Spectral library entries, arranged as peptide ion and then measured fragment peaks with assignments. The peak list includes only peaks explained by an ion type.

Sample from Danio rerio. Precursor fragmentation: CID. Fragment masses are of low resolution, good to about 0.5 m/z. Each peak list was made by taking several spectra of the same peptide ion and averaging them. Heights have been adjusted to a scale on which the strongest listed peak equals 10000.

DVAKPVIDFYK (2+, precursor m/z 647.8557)
1148.60 (329) "b10"; 1080.80 (879) "y9"; 986.60 (225) "b9 13C"; 985.60 (465) "b9"; 882.60 (5718) "y7 13C"
881.60 (10000) "y7"; 863.60 (464) "y7-H2O"; 838.40 (1013) "b8"; 784.40 (544) "y6"; 686.40 (312) "y5 13C"
685.40 (559) "y5"; 590.40 (1868) "y10++"; 572.40 (465) "y4"; 458.20 (935) "y3 13C"; 457.20 (3098) "y3"
310.20 (310) "y2"; 286.20 (692) "b3"; 215.00 (339) "b2"; 187.00 (670) "a2"
Conf.: high

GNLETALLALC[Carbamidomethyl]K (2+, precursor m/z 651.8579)
1156.60 (1115) "b11"; 1018.60 (1345) "y9"; 997.60 (931) "b10 13C"; 996.60 (1658) "b10"; 979.60 (685) "b10-NH3"
890.60 (1019) "y8 13C"; 889.60 (1897) "y8"; 884.60 (918) "b9 13C"; 883.60 (2360) "b9"; 866.60 (1946) "b9-NH3"
865.60 (1052) "b9-H2O"; 813.60 (1216) "b8 13C"; 812.60 (3147) "b8"; 796.60 (1440) "b8-NH3 13C"; 795.60 (4243) "b8-NH3"
794.60 (1154) "b8-H2O"; 788.40 (1428) "y7"; 718.40 (1021) "y6 13C"; 717.60 (2051) "y6"; 699.40 (1085) "b7"
682.40 (1588) "b7-NH3"; 643.00 (2979) "precursor-H2O++"; 623.60 (832) "y11++"; 605.40 (1351) "y5 13C"; 604.40 (2939) "y5"
586.40 (1163) "b6 or y5-H2O"; 566.80 (798) "y10++"; 492.40 (2778) "y4 13C"; 491.40 (10000) "y4"; 421.40 (1025) "y3 13C"
420.40 (3416) "y3"; 397.20 (901) "b4-NH3"; 307.20 (2397) "y2"
Conf.: high

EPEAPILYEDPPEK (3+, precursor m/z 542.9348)
878.40 (520) "y7 13C"; 877.40 (859) "y7"; 750.60 (1512) "b7"; 714.40 (1388) "y6"; 701.00 (690) "y12++"
637.40 (1606) "b6"; 636.40 (1137) "y11++"; 601.00 (3638) "y10++"; 585.40 (2013) "y5"; 537.00 (10000) "precursor-H2O+++"
522.00 (965) "b9++"; 512.80 (1129) "b9-H2O++"; 495.80 (912) "y8++"; 471.40 (530) "y4 13C"; 470.40 (2003) "y4"
439.20 (2413) "y7++"; 338.20 (1060) "b3-H2O"
Conf.: high